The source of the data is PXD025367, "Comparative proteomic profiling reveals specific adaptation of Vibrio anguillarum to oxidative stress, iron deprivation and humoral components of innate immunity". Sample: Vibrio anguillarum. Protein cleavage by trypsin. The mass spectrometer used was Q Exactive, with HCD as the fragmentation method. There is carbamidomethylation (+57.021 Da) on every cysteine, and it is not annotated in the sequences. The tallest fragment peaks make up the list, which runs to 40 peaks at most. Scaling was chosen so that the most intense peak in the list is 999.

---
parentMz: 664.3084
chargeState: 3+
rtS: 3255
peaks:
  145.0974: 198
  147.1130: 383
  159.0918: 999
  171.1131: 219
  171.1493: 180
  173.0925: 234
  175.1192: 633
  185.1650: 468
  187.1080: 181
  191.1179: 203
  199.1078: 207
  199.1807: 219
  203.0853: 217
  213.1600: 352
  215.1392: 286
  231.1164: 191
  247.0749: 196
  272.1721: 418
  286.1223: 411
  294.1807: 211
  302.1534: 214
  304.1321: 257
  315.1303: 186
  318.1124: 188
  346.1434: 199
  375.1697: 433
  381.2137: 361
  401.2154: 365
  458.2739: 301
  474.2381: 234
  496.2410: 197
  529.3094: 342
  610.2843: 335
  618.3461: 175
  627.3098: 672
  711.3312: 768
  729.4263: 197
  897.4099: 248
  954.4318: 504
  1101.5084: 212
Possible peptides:
* ATMAVVMDAFGWTNDSFK [secure, 99%]
PTMs: none; Formula: C89H131N21O27S2; Precursor mass error: +3.5 ppm; Bonds covered: 13 of 17; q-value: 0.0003; Observed mass: 1989.903 Da; Order not fixed by the main ion series: A1-T2, V6-A9
Labelled peaks: 147.1130 y1, 294.1807 y2, 381.2137 y3, 496.2410 y4, 610.2843 y5, 711.3312 y6, 897.4099 y7, 954.4318 y8, 1101.5084 y9, 173.0925 b2, 304.1321 b3, 375.1697 b4, 474.2381 b5, 286.1223 b3-H2O, 145.0974 a2, 171.1131 int AV, 203.0853 int MA, 231.1164 int VM, 247.0749 int MD, 302.1534 int MAV, 318.1124 int MDA, 346.1434 int VMD, 159.0918 imm W